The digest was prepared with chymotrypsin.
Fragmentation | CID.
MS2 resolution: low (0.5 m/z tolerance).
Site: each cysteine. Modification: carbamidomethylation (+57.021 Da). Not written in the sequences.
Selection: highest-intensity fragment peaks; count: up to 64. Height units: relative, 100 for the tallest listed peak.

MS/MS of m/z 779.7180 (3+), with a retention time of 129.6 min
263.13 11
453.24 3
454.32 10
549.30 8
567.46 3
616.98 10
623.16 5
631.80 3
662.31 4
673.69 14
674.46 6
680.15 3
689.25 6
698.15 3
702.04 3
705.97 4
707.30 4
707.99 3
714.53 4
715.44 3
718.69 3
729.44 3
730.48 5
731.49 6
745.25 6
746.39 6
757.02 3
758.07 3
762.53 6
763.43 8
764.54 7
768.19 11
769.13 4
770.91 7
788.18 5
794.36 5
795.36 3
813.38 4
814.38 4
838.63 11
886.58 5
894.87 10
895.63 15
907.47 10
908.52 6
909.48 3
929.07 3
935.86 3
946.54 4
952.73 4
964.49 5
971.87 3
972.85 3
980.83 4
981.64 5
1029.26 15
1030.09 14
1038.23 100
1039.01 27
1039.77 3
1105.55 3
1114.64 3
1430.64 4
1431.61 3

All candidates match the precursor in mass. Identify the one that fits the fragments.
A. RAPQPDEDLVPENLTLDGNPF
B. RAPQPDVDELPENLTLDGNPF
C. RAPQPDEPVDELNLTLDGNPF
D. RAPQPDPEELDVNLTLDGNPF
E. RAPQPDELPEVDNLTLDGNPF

Select E (RAPQPDELPEVDNLTLDGNPF). Match counts for b and y ions: 15 for A, 14 for B, 15 for C, 15 for D and 20 for E.

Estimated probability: 0.99
Annotated peaks: 263.13 y2+ | 453.24 b4+ | 454.32 b8++ | 549.30 y5+ | 567.46 b10++ | 616.98 b11++ | 662.31 y6+ | 731.49 b13++ | 746.39 y7-NH3+ | 763.43 y7+ | 788.18 b14++ | 794.36 b7+ | 838.63 b15++ | 894.87 b16++ | 907.47 b8+ | 908.52 b8+ 13C | 952.73 b17++ | 1029.26 b19-H2O++ | 1038.23 b19++ | 1105.55 y10+ | 1430.64 y13+ | 1431.61 y13+ 13C